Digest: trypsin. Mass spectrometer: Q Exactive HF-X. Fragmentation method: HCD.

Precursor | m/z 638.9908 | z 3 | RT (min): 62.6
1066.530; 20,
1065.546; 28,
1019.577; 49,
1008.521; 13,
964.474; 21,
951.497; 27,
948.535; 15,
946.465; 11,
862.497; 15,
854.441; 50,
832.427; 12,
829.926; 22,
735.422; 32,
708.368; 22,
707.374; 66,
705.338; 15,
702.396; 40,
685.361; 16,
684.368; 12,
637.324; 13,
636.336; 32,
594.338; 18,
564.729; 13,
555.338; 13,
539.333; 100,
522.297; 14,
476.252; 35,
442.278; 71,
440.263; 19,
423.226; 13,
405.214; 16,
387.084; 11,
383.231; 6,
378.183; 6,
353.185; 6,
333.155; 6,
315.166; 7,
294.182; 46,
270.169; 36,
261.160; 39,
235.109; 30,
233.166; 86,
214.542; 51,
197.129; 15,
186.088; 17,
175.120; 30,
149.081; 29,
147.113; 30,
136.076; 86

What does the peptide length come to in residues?
Its length is 18 residues.

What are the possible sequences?
1. FDSTKGTIGGPFANVEFK, high

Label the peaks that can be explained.
| m/z | ion |
|---|---|
| 147.113 | y1 |
| 235.109 | a2 |
| 294.182 | y2 |
| 333.155 | internal FAN |
| 405.214 | y3-H2O |
| 423.226 | y3 |
| 476.252 | y8++ |
| 522.297 | y4 |
| 636.336 | y5 |
| 707.374 | y6 |
| 832.427 | b8-H2O |
| 854.441 | y7 |
| 946.465 | b10-H2O |
| 951.497 | y8 |
| 964.474 | b10 |
| 1008.521 | y9 |
| 1065.546 | y10 |

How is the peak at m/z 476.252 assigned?
Peak m/z 476.252 -> y8++: the last 8 residues (PFANVEFK), charge 2+.

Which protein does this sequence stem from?
Acyl-CoA synthetase (PF3D7_1238800, Q8I535), residues 564 to 581.

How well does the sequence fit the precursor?
-0.9 ppm, based on a calculated m/z of 638.9914.